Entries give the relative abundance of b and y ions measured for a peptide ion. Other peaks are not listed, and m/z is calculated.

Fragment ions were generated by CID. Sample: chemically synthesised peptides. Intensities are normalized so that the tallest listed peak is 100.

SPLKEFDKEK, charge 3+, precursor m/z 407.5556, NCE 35
• 147.113 → 4 [y1]
• 185.092 → 8 [b2]
• 202.629 → 4 [y3 2+]
• 276.155 → 4 [y2]
• 298.176 → 2 [b3]
• 333.676 → 19 [y5 2+]
• 351.695 → 1 [b6 2+]
• 398.198 → 10 [y6 2+]
• 426.271 → 1 [b4]
• 462.245 → 18 [y7 2+]
• 473.256 → 2 [b8 2+]
• 519.277 → 100 [y4]
• 537.777 → 18 [b9 2+]
• 555.314 → 6 [b5]
• 567.314 → 29 [y9 2+]
• 666.346 → 2 [y5]
• 795.388 → 5 [y6]
• 817.409 → 4 [b7]

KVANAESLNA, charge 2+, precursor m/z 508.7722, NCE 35
• 204.098 → 17 [y2]
• 228.171 → 5 [b2]
• 299.208 → 13 [b3]
• 317.182 → 4 [y3]
• 404.214 → 13 [y4]
• 407.227 → 4 [b8 2+]
• 413.251 → 6 [b4]
• 464.248 → 100 [b9 2+]
• 484.288 → 15 [b5]
• 533.257 → 7 [y5]
• 604.294 → 5 [y6]
• 613.330 → 22 [b6]
• 700.362 → 10 [b7]
• 718.337 → 5 [y7]
• 789.374 → 3 [y8]
• 813.446 → 51 [b8]
• 927.489 → 1 [b9]

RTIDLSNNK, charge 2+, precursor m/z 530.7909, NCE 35
• 258.156 → 1 [b2]
• 261.156 → 7 [y2]
• 300.179 → 1 [b5 2+]
• 343.695 → 4 [b6 2+]
• 371.240 → 13 [b3]
• 375.199 → 5 [y3]
• 400.717 → 1 [b7 2+]
• 402.217 → 3 [y7 2+]
• 452.740 → 1 [y8 2+]
• 457.738 → 5 [b8 2+]
• 462.231 → 11 [y4]
• 486.267 → 100 [b4]
• 575.315 → 62 [y5]
• 599.351 → 38 [b5]
• 686.383 → 25 [b6]
• 690.342 → 5 [y6]
• 800.426 → 29 [b7]
• 904.473 → 4 [y8]
• 914.469 → 24 [b8]

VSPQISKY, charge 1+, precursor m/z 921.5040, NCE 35
• 310.176 → 1 [y2]
• 397.208 → 4 [y3]
• 412.219 → 5 [b4]
• 510.292 → 7 [y4]
• 525.303 → 20 [b5]
• 612.335 → 10 [b6]
• 735.404 → 100 [y6]
• 740.430 → 11 [b7]
• 822.436 → 4 [y7]

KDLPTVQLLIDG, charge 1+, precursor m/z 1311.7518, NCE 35
• 454.266 → 1 [b4]
• 555.314 → 2 [b5]
• 654.382 → 15 [b6]
• 782.441 → 11 [b7]
• 895.525 → 25 [b8]
• 955.546 → 7 [y9]
• 1008.609 → 56 [b9]
• 1068.630 → 8 [y10]
• 1121.693 → 100 [b10]
• 1236.720 → 94 [b11]

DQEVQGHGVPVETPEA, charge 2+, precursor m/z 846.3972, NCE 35
• 316.150 → 19 [y3]
• 373.135 → 1 [b3]
• 417.198 → 13 [y4]
• 472.204 → 2 [b4]
• 546.241 → 3 [y5]
• 688.826 → 3 [b13 2+]
• 724.854 → 6 [y14 2+]
• 737.352 → 3 [b14 2+]
• 742.362 → 87 [y7]
• 794.343 → 2 [b7]
• 801.873 → 17 [b15 2+]
• 950.433 → 100 [b9]
• 1092.532 → 4 [y11]
• 1146.554 → 17 [b11]
• 1220.591 → 2 [y12]
• 1275.596 → 25 [b12]
• 1376.644 → 40 [b13]